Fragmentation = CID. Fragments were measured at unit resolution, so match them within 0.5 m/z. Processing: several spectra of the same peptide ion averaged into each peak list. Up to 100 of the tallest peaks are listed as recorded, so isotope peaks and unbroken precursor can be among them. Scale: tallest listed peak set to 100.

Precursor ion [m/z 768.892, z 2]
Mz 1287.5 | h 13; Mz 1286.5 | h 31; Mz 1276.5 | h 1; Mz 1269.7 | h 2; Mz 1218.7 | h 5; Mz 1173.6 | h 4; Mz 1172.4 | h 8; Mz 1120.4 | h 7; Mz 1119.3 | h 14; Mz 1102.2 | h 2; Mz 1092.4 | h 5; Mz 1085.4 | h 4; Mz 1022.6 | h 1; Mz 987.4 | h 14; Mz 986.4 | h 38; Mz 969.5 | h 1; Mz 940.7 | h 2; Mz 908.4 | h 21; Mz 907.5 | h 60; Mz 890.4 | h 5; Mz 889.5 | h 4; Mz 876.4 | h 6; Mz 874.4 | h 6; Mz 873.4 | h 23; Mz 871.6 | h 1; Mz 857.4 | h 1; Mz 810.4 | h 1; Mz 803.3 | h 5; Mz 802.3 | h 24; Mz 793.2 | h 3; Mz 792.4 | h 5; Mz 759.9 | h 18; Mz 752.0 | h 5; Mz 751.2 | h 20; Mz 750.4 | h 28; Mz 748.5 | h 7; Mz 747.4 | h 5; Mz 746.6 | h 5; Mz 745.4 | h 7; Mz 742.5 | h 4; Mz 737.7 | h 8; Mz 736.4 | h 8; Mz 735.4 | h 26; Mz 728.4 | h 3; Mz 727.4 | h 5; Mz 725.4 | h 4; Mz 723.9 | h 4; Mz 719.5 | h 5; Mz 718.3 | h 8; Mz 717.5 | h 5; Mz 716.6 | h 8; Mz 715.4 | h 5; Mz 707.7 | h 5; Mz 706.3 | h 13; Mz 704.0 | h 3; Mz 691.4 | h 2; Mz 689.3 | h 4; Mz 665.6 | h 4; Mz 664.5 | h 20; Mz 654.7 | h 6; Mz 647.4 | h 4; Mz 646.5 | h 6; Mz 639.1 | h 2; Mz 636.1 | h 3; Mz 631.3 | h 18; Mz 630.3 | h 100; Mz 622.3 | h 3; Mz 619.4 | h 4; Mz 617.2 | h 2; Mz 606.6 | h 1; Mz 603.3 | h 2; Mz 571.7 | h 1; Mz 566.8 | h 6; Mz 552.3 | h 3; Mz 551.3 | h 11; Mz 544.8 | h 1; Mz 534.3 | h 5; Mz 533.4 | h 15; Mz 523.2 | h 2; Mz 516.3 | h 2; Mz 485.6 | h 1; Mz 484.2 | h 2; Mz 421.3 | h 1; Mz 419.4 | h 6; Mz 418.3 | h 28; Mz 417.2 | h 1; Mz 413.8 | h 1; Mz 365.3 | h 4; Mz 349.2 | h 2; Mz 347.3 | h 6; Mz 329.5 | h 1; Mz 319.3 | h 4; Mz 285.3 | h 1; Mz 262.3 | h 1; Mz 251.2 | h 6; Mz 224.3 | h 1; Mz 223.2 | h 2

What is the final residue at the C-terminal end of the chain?
That is arginine (R).

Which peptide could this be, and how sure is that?
HINSVLAGDPDVGSR (prob. 99%)

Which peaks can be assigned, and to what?
y6: 630.3
b9: 907.5
y10: 986.4
y13: 1286.5
y4: 418.3
b7: 735.4
y8: 802.3
y9: 873.4
b9 M+1: 908.4
b6: 664.5
y6 M+1: 631.3
prec-H2O^2+: 759.9
y5 or b5-H2O: 533.4
y10 M+1: 987.4
b11: 1119.3
y13 M+1: 1287.5
b5: 551.3
y12: 1172.4
b7 M+1: 736.4
b7-NH3: 718.3
y7: 745.4
b11 M+1: 1120.4
y9 M+1: 874.4
b3-H2O: 347.3
b2: 251.2
b6-H2O: 646.5
y4 M+1: 419.4
y8 M+1: 803.3
b12: 1218.7
b8: 792.4
y7-H2O: 727.4
b9-NH3: 890.4
y11: 1085.4
y3: 319.3
b9-H2O: 889.5
b6 M+1: 665.6
y12 M+1: 1173.6
b3: 365.3
b5 M+1: 552.3
a2: 223.2

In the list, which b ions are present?
b2, b3, b5, b6, b7, b8, b9, b11 and b12.

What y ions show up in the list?
y3, y4, y6, y7, y8, y9, y10, y11, y12 and y13.

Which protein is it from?
Fimbrin (fim1, O59945), residues 121 to 135.

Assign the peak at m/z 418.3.
m/z: 418.3 | Ion: y4 | Description: the last 4 residues (VGSR), charge 1+